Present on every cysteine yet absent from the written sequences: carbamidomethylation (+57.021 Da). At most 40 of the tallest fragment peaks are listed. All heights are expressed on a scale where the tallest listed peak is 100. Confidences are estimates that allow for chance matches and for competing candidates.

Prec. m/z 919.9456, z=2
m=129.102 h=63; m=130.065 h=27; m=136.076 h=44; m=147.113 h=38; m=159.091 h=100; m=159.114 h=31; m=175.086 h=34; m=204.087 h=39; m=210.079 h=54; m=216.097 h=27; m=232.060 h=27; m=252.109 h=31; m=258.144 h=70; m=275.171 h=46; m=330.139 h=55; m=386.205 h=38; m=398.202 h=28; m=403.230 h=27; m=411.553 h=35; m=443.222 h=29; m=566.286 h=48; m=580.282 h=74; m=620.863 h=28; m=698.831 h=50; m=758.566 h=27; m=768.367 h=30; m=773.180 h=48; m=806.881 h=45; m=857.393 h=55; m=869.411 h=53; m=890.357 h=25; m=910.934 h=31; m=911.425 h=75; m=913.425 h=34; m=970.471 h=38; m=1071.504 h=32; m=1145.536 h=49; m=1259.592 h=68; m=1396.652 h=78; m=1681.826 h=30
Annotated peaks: {"y1 +K": 147.11, "y2 +Q": 275.17, "y3 +Q": 403.23, "y4 +Y": 566.29, "y5 +W[Oxidation]": 768.37, "y6 +T": 869.41, "y9 +NYL": 1259.59, "y10 +H": 1396.65, "y10²⁺": 698.83, "b3 +ASG": 216.10, "b4 +N": 330.14, "b5 +I": 443.22, "b6 +H": 580.28, "b8 +NY": 857.39, "b9 +L": 970.47, "b10 +T": 1071.50, "y1-H2O": 129.10, "y2-NH3": 258.14, "y3-NH3": 386.21, "precursor-H2O²⁺": 910.93, "precursor-NH3²⁺": 911.43, "int HN": 252.11, "Imm-Y": 136.08, "Imm-W": 159.09}
Interpretation: ASGNIHNYLTW[Oxidation]YQQK, probability 90%
Theoretical neutral mass: 1837.8747 Da; Error: +1.0 ppm; Species: Mus musculus; Observed mass: 1837.877 Da; Stretches of unproven order: A1-G3, N7-Y8

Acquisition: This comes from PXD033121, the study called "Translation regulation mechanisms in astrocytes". Organism(s): Mus musculus. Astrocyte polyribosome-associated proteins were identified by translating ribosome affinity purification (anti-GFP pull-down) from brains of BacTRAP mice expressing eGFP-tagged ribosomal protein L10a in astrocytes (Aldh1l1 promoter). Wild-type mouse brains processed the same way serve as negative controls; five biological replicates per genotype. Proteolytic enzyme: trypsin. Acquisition: HCD on Q Exactive HF.